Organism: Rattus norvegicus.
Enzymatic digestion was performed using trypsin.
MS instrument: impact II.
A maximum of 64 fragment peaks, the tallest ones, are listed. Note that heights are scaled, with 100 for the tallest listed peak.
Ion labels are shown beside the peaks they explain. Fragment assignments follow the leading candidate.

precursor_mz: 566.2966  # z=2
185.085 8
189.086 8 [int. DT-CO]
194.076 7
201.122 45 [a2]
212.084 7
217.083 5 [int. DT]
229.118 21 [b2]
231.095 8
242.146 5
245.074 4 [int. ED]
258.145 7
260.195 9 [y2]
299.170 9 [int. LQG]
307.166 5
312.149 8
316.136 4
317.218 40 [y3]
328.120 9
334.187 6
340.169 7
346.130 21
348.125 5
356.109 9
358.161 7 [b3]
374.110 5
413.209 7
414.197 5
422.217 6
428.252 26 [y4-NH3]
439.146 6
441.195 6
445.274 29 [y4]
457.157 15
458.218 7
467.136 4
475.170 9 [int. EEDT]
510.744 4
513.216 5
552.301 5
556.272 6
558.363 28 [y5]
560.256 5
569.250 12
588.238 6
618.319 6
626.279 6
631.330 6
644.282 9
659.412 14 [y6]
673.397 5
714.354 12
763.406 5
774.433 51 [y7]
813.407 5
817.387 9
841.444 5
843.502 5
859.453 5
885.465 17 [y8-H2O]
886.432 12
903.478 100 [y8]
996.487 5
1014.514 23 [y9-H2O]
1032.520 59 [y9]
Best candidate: VEEDTLQGLK (firm, 99%)
Modified residues: none
Chemical formula: C48H82N12O19
Error: -2.9 ppm
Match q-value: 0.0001
Protein: Very long-chain specific acyl-CoA dehydrogenase, mitochondrial (Acadvl, P45953)
Residues: 128-137
Taxon: Rattus norvegicus
Residues whose order the peaks leave open: L9-K10